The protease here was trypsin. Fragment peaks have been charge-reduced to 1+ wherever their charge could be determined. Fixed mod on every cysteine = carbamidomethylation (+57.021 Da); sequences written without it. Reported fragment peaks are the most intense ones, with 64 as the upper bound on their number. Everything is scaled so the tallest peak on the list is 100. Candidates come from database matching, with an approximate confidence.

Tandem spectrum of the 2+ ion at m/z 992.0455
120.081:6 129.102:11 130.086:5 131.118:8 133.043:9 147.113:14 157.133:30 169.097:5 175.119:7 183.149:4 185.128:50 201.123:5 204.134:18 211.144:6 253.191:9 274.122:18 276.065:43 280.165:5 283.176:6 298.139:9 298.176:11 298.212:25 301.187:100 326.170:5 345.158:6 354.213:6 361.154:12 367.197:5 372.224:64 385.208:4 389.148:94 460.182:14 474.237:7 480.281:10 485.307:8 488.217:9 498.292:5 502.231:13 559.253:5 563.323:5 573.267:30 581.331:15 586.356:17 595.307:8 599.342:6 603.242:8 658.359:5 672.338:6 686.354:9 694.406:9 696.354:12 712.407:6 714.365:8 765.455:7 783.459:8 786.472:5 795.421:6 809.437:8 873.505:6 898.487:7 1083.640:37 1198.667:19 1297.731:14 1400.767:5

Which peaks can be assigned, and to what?
y1 +K at 147.113 | y2 +G at 204.134 | y3 +P at 301.187 | y4 +A at 372.224 | y5 +I at 485.307 | y6 +T at 586.356 | y8 +SI at 786.472 | y9 +S at 873.505 | y11 +PL at 1083.640 | y12 +D at 1198.667 | y13 +V at 1297.731 | b2 +AI at 185.128 | b3 +I at 298.212 | b5 +CD at 573.267 | b6 +I at 686.354 | y1-H2O at 129.102 | y1-NH3 at 130.086 | y3-H2O at 283.176 | y4-H2O at 354.213 | a2 at 157.133 | a6 at 658.359 | AP internal at 169.097 | PL-CO internal at 183.149 | LS internal at 201.123 | PL internal at 211.144 | IC internal at 274.122 | CD internal at 276.065 | PLS-H2O internal at 280.165 | PLS internal at 298.176 | DPL internal at 326.170 | PLSS internal at 385.208 | ICD internal at 389.148 | CDIV internal at 488.217 | PLSSI internal at 498.292 | IICD internal at 502.231 | PLSSIT internal at 599.342 | imm. C(cam) at 133.043

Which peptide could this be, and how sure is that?
AIICDIVDPLSSITIAPGK
Chance of being right: 0.99